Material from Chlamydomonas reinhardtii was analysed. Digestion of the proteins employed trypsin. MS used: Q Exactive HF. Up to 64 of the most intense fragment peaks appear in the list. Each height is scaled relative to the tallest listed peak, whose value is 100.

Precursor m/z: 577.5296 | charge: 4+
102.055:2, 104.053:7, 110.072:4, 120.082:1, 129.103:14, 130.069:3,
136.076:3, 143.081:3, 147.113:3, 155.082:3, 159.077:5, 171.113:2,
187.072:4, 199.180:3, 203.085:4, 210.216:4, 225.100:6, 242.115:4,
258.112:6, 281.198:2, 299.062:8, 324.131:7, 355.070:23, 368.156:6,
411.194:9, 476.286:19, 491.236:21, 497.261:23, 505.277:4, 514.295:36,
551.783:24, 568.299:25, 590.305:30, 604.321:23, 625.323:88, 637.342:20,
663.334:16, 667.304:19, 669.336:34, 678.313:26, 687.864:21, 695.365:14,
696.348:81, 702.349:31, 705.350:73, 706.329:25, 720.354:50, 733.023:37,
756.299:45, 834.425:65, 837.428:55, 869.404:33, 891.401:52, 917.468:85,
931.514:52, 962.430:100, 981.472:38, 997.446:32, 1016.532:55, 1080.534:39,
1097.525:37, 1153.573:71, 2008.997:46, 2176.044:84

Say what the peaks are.
| m/z | ion |
|---|---|
| 147.11 | y1 +K |
| 476.29 | y5 |
| 706.33 | y7 +DD |
| 834.43 | y8 +K |
| 981.47 | y9 +M(ox) |
| 491.24 | y9^2+ |
| 1080.53 | y10 +V |
| 590.31 | y11^2+ +V |
| 669.34 | y13^2+ +SA |
| 702.35 | y20^3+ |
| 2176.04 | y21 +A |
| 203.09 | b2 +MA |
| 756.30 | b7 |
| 129.10 | y1-H2O |
| 917.47 | y9-CH4SO |
| 1016.53 | y10-CH4SO |
| 637.34 | y13-CH4SO^2+ |
| 324.13 | internal-EHG |
| 368.16 | internal-TEH |
| 102.06 | imm E |
| 104.05 | imm M |
| 110.07 | imm H |

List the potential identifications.
MATEHGEITSAVVM(ox)KDDKGGSK
Chance of being right: 99%